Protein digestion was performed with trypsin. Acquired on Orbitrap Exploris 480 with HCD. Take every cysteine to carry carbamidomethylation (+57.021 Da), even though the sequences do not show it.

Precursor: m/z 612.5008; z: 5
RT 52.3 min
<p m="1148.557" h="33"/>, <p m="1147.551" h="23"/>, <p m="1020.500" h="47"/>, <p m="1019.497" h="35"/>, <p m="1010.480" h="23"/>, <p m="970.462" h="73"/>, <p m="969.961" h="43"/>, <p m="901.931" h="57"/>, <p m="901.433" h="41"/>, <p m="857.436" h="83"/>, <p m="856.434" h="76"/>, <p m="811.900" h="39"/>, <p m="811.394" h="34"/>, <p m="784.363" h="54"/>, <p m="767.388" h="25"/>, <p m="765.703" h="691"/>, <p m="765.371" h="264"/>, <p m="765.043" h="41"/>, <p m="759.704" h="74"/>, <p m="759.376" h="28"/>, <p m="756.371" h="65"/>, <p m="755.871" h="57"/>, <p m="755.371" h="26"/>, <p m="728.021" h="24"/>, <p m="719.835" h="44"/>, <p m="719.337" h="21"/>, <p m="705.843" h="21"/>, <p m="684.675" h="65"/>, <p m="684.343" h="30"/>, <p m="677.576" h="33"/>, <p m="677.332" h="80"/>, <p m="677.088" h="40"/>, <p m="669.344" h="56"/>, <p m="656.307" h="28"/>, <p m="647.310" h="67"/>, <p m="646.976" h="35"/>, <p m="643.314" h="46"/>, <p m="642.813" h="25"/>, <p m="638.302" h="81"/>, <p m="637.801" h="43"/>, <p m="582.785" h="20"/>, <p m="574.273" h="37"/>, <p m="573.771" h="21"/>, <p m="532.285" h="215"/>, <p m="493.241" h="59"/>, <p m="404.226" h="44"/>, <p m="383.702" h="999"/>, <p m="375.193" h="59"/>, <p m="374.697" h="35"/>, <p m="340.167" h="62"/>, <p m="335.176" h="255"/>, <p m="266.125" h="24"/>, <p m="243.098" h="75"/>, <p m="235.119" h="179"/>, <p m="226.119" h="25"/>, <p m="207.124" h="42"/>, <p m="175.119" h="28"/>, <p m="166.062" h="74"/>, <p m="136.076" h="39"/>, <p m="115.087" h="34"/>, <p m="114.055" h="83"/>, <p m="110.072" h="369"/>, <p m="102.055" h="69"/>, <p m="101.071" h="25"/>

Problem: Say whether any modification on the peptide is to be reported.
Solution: The answer is yes: acetylation on the N-terminus.

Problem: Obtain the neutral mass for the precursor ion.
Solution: Evaluating 5 × (m/z − 1.00728) gives 3057.468 Da.

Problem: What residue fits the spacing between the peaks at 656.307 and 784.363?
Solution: The distance between the peaks is 128.056, which fits the residue mass of glutamine (Q), 128.059.

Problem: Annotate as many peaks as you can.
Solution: 175.119: y1+ +R | 404.226: y3+ +QT | 532.285: y4+ +Q | 669.344: y5+ +H | 335.176: y5++ | 383.702: y6++ +P | 114.055: b1+ +(+42.01)-A | 243.098: b2+ +E | 493.241: b4+ +LH | 656.307: b5+ +Y | 784.363: b6+ +Q | 573.771: b9++ +PQH | 637.801: b10++ +Q | 719.337: b11++ +Y | 374.697: y6-H2O++ | 375.193: y6-NH3++ | 756.371: a6+ | 765.371: prec++++ | 207.124: internal PH-CO | 226.119: internal QP | 235.119: internal PH | 266.125: internal QH | 101.071: imm(Q) | 102.055: imm(E) | 110.072: imm(H) | 136.076: imm(Y)

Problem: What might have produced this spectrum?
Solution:
* (+42.01)-AELHYQPQHQYPLRYPNDPHQQTR (99%)